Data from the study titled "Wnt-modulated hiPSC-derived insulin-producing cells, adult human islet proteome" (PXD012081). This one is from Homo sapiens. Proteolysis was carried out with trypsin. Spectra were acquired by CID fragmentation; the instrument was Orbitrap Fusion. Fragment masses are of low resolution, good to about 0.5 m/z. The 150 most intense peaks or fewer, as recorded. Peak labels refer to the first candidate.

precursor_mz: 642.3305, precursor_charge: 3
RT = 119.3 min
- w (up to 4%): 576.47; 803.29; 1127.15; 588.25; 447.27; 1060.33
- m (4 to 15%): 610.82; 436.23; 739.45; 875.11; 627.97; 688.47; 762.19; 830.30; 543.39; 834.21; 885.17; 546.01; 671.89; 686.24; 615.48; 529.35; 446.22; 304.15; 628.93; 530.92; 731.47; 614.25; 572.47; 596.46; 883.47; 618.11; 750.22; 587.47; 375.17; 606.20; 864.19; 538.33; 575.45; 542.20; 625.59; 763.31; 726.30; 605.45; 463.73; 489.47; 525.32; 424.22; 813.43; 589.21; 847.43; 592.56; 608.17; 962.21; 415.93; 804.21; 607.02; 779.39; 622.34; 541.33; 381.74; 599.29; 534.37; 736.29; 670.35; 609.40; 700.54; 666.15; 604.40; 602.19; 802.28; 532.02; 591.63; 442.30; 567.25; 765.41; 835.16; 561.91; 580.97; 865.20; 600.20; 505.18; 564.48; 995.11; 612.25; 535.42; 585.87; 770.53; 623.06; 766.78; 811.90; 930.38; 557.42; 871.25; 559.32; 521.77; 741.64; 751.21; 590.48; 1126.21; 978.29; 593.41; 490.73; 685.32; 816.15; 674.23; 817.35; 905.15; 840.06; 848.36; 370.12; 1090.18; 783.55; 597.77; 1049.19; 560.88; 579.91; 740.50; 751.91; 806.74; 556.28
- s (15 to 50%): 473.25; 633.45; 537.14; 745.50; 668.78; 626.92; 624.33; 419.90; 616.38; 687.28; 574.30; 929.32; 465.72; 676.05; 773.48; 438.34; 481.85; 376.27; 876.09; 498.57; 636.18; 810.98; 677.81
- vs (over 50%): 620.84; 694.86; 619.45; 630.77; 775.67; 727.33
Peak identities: y(2) at 304.15; b(3) at 473.25; b(7)++ at 481.85; y(6) at 687.28; y(12)++ at 727.33; b(14)++ at 876.09
Suggested sequence: (+229.16)-AATDFVQEM(+15.99)RAVGER
Estimated confidence: 0.45
Other contenders: (+229.16)-QM(+15.99)EQISQFLQAAER as its M+1 isotope (prob. 0.20)